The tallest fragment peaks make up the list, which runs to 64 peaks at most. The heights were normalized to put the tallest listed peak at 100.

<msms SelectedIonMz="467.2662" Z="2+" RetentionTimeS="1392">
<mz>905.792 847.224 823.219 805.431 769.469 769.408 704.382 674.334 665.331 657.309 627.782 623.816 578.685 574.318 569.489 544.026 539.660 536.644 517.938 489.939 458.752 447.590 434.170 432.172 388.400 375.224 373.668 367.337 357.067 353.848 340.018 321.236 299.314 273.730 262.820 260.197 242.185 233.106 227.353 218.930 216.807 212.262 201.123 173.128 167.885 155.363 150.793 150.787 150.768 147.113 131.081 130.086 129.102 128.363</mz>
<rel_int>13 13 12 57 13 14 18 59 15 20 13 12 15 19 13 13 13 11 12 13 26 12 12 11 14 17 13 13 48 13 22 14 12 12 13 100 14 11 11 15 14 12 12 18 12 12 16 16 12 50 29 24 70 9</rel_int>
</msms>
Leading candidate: KTETVDIK (99%)
Calculated mass: 932.5179 Da; Matched intensity: 44%; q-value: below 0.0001; Measured neutral mass: 932.518 Da
Assignments: 129.10 -> y1-H2O, 130.09 -> y1-NH3, 147.11 -> y1, 242.19 -> y2-H2O, 260.20 -> y2, 375.22 -> y3, 458.75 -> p-NH3^2+, 657.31 -> b6-NH3, 674.33 -> b6, 704.38 -> y6, 769.41 -> b7-H2O, 805.43 -> y7

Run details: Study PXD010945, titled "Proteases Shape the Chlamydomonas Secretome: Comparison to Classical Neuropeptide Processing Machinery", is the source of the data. organism=Chlamydomonas reinhardtii. The sample: material: soluble secretome of mating gametes; extract: SDS-PAGE gel slice, tryptic digest. The peptides result from digestion with trypsin. The spectra were recorded on Orbitrap Fusion.